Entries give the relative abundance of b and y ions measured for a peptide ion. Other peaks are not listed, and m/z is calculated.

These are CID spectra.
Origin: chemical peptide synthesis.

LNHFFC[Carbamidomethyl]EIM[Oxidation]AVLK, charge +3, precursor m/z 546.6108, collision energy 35
(180.136 1) = y3++, (183.100 1) = b3++, (228.134 1) = b2,
(256.634 1) = b4++, (260.197 16) = y2, (289.173 3) = y5++,
(330.169 3) = b5++, (345.715 18) = y6++, (359.265 6) = y3,
(365.193 6) = b3, (410.184 26) = b6++, (410.236 26) = y7++,
(430.302 23) = y4, (474.705 48) = b7++, (490.251 26) = y8++,
(512.262 8) = b4, (531.247 37) = b8++, (563.785 7) = y9++,
(577.338 100) = y5, (604.765 9) = b9++, (637.320 6) = y10++,
(640.284 23) = b10++, (659.330 25) = b5, (689.818 30) = b11++,
(690.422 84) = y6, (705.849 12) = y11++, (746.360 28) = b12++,
(762.871 9) = y12++, (819.361 56) = b6, (819.464 56) = y7,
(948.403 28) = b7, (979.495 6) = y8, (1061.487 3) = b8,
(1378.628 1) = b11

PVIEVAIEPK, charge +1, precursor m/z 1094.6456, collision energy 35
(310.213 3) = b3, (373.208 1) = y3, (439.255 33) = b4,
(486.292 7) = y4, (538.324 34) = b5, (557.329 12) = y5,
(609.361 100) = b6, (656.398 15) = y6, (722.445 53) = b7,
(785.440 6) = y7, (851.487 98) = b8, (898.524 5) = y8,
(948.540 3) = b9, (997.593 1) = y9

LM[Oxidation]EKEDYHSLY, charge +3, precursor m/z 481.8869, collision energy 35
(182.081 46) = y1, (260.132 1) = y4++, (261.127 9) = b2,
(295.165 6) = y2, (324.157 2) = b5++, (341.663 1) = y5++,
(381.671 10) = b6++, (382.197 10) = y3, (390.169 4) = b3,
(399.177 1) = y6++, (463.202 2) = b7++, (463.698 2) = y7++,
(518.264 9) = b4, (519.256 5) = y4, (527.746 3) = y8++,
(531.732 22) = b8++, (575.248 89) = b9++, (592.267 37) = y9++,
(631.790 100) = b10++, (647.307 1) = b5, (665.785 60) = y10++,
(682.320 5) = y5, (762.334 6) = b6, (797.346 2) = y6,
(925.397 1) = b7, (926.389 2) = y7, (1054.484 1) = y8,
(1062.456 1) = b8, (1149.488 1) = b9, (1183.527 1) = y9

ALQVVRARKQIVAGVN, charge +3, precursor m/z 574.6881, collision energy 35
(185.128 2) = b2, (232.129 1) = y2, (289.151 1) = y3,
(313.187 2) = b3, (334.216 1) = b6++, (360.188 1) = y4,
(412.255 1) = b4, (447.785 1) = b8++, (459.256 1) = y5,
(492.801 1) = y9++, (511.324 1) = b5, (511.833 2) = b9++,
(528.320 1) = y10++, (575.862 1) = b10++, (606.370 1) = y11++,
(632.404 4) = b11++, (655.904 1) = y12++, (667.425 1) = b6,
(681.938 11) = b12++, (700.399 1) = y7, (705.439 2) = y13++,
(717.457 11) = b13++, (738.462 1) = b7, (745.968 13) = b14++,
(769.468 5) = y14++, (795.502 100) = b15++, (826.010 1) = y15++,
(828.494 1) = y8, (894.563 1) = b8, (984.595 1) = y9,
(1055.632 1) = y10